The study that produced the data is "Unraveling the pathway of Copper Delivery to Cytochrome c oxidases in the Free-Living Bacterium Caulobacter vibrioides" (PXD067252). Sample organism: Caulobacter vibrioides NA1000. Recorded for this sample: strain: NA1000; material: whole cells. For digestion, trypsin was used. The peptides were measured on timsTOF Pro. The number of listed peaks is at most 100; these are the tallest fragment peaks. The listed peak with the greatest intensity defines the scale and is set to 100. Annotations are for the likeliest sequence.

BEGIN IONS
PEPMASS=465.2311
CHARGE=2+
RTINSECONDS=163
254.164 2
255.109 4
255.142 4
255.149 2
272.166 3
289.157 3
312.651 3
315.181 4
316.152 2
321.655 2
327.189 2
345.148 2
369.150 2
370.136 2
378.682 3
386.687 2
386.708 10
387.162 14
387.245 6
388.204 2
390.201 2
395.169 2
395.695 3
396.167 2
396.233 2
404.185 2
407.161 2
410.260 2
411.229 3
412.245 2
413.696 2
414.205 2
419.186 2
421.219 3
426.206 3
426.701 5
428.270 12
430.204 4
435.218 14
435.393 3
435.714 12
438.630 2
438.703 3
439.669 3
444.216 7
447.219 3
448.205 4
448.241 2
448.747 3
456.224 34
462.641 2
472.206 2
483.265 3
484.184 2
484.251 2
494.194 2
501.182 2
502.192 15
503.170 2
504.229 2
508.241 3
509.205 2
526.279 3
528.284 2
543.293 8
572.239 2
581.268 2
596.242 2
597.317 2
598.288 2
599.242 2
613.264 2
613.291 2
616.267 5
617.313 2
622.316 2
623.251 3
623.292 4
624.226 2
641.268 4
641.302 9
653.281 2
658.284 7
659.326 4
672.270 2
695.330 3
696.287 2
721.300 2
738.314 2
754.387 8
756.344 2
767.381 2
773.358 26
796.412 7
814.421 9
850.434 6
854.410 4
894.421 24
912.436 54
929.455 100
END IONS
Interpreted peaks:
272.17 → y_2
428.27 → y_3
543.29 → y_4
814.42 → y_6
387.16 → b_3
502.19 → b_4
658.28 → b_5
255.14 → y_2-17
410.26 → y_3-18
641.30 → y_5-17
796.41 → y_6-18
255.11 → b_2-17
369.15 → b_3-18
370.14 → b_3-17
484.18 → b_4-18
641.27 → b_5-17
738.31 → b_6-17
456.22 → p-18^2
Peptide call: DRDDRPR, strong, 95%
Molecular formula: C35H60N16O14
Calculated mass: 928.4475 Da
Mass error: +0.2 ppm
Backbone bonds with an ion: 4 of 6
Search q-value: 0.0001
Species: Caulobacter vibrioides
Observed mass: 928.448 Da